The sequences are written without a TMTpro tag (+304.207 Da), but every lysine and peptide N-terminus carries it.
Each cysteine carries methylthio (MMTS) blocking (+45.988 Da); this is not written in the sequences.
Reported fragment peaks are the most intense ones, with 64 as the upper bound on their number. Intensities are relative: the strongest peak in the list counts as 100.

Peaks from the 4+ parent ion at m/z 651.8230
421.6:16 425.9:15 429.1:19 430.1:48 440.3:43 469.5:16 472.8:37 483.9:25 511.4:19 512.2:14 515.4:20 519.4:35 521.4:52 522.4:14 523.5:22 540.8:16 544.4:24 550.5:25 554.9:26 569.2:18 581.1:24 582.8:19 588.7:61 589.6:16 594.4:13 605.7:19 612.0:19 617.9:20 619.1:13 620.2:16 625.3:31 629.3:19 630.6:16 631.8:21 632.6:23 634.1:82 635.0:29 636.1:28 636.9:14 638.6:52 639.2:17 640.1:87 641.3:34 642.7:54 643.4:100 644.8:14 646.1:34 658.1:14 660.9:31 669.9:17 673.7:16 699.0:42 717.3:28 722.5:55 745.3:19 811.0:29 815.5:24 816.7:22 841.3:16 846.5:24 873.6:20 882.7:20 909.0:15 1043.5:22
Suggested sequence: GNKHDDGTQSDSENAGAHR - 0.99
Mods: only the fixed ones; Molecular formula: C92[13C]14H168N32[15N]4O40; Monoisotopic mass: 2603.2570 Da; Explained intensity: 29%; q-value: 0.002; From protein: Centrosomal protein of 170 kDa (CEP170, Q5SW79); Position in protein: 370-388; Organism: Homo sapiens; Neutral mass: 2603.263 Da; Order not fixed by the main ion series: G1-H4, G7-T8, S10-D11, S12-E13, G16-R19
Fragment assignments: 440.3 (y4) | 511.4 (y5) | 521.4 (b9+++) | 523.5 (b4++) | 581.1 (b5++) | 588.7 (b11+++) | 625.3 (y6) | 638.6 (b6++) | 660.9 (b13+++) | 699.0 (b14+++) | 717.3 (b8++) | 722.5 (b15+++ or y14++) | 841.3 (y8) | 882.7 (b11++) | 1043.5 (y10)

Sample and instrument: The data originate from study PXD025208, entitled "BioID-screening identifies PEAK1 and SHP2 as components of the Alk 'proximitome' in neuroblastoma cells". The analysed material came from Homo sapiens. Recorded for this sample: strain: neuroblastoma cell line expressing inducible ALK-BirA*; material: cells; extract: streptavidin pull-down of biotinylated proteins. The protease here was trypsin. Instrument: Orbitrap Fusion Lumos; fragmentation: CID. MS2 resolution: low (0.5 m/z tolerance).